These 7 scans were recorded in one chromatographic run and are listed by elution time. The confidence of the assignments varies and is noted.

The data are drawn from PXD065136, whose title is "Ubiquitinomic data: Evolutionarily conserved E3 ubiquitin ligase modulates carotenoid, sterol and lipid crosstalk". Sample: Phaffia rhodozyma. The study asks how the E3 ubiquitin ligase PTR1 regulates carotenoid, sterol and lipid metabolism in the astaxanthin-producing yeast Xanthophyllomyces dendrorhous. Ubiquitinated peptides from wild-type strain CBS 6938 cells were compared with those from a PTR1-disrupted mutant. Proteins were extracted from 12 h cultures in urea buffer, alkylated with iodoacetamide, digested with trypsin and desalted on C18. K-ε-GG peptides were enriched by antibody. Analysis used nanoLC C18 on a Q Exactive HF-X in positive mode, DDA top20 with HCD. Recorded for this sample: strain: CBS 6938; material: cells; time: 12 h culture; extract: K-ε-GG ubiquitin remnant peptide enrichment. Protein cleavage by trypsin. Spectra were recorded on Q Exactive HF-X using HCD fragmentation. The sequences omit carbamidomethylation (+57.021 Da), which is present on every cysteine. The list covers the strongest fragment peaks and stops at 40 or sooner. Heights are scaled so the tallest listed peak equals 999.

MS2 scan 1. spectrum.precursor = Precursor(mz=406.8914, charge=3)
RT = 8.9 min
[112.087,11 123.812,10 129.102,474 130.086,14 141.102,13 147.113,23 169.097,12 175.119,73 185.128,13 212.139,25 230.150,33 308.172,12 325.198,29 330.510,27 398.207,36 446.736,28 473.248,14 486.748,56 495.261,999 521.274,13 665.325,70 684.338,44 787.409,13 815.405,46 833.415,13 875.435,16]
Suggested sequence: TKPARPTYER - 0.85; alternatively other - 0.15
Bonds covered: 4 of 9
Protein's organism: Phaffia rhodozyma
Peaks accounted for: y1+ at 175.119, y5+ at 665.325, y7++ at 446.736, y8++ at 495.261, y8+++ at 330.510, b2+ at 230.150, y7-NH3+ at 875.435, y8-NH3++ at 486.748, b2-H2O+ at 212.139, int. PA-CO at 141.102, int. PA at 169.097, int. PAR at 325.198, immonium R-NH3 at 112.087

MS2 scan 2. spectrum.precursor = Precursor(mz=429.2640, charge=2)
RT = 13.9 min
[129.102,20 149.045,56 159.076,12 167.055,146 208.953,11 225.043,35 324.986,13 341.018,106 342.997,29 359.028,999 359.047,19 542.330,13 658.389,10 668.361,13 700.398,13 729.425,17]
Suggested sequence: KAIEQLR - 0.75; alternatively other - 0.25
Peaks accounted for: y5+ at 658.389, y6+ at 729.425

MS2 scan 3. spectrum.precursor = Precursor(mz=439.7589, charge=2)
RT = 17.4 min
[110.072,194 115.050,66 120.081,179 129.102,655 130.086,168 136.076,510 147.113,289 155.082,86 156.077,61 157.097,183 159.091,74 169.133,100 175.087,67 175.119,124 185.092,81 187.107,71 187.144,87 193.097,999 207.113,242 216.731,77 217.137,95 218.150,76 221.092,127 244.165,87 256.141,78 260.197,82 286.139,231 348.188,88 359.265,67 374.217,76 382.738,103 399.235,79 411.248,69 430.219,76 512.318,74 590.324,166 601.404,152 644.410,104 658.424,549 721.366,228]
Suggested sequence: GYGK[GG]VLK - 0.98
Bonds covered: 6 of 6
Protein's organism: Phaffia rhodozyma
Peaks accounted for: y1+ at 147.113, y2+ at 260.197, y3+ at 359.265, y4+ at 601.404, y5+ at 658.424, y6++ at 411.248, b2+ at 221.092, y1-H2O+ at 129.102, y1-NH3+ at 130.086, a2+ at 193.097, int. GK[GG]V at 399.235, int. GK[GG]VL at 512.318, immonium Y at 136.076

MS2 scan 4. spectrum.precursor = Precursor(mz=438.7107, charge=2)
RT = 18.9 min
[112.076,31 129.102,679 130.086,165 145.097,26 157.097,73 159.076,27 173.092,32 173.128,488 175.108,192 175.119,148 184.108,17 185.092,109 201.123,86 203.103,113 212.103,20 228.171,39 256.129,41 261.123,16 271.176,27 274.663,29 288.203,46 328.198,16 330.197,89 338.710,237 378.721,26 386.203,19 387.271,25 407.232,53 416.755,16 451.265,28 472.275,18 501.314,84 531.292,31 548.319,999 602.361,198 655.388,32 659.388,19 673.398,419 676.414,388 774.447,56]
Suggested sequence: GTMDPVEK - 0.35; alternatively other - 0.65
Peaks accounted for: y4+ at 472.275, b2+ at 159.076, y1-H2O+ at 129.102, y1-NH3+ at 130.086
Looks chimeric with: TTATNVIR, charge 2, m/z 438.25; its peaks: y1+ at 175.119, b2+ at 203.103, y2+ at 288.203, y3+ at 387.271, y4+ at 501.314, y5+ at 602.361, y6+ at 673.398, y7+ at 774.447

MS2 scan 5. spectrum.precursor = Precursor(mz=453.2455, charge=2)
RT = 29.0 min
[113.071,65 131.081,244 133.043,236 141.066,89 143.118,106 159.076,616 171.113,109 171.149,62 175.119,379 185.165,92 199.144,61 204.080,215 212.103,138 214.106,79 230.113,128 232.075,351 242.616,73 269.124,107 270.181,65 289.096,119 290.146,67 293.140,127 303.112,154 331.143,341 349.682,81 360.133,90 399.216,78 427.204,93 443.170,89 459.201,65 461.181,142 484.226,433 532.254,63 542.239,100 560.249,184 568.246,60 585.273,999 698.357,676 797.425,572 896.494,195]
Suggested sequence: no confident match
Several fragments fit a peptide of similar m/z: TGACAVVITGHDR, charge 3, m/z 452.89; its peaks: b2+ at 159.076, y1+ at 175.119, b3+ at 230.113, y2+ at 290.146, y3+ at 427.204, b5+ at 461.181, y4+ at 484.226, b6+ at 560.249, y5+ at 585.273, y6+ at 698.357, y7+ at 797.425, y8+ at 896.494

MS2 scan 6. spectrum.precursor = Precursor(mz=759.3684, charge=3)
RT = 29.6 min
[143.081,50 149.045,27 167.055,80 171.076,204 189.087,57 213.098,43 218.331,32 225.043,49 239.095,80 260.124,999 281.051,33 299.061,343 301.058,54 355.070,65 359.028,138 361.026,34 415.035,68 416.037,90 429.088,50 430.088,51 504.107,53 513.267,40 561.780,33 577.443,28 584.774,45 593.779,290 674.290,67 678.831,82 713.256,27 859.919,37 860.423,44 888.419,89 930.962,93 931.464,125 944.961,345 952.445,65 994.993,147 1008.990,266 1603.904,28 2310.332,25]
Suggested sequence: unassigned

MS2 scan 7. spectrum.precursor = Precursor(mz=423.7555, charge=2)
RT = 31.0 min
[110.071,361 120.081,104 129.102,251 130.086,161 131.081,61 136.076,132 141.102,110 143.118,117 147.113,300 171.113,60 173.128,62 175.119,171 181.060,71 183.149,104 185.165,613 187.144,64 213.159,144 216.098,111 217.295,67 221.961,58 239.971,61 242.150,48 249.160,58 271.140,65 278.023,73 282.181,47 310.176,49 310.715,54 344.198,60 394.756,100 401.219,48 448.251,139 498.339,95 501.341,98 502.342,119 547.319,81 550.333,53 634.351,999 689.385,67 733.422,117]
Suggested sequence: IVSVSSVR - 0.95
Bonds covered: 5 of 7
Protein's organism: Phaffia rhodozyma
Peaks accounted for: y1+ at 175.119, y4+ at 448.251, y5+ at 547.319, y6+ at 634.351, y7+ at 733.422, b2+ at 213.159, b3-H2O+ at 282.181, a2+ at 185.165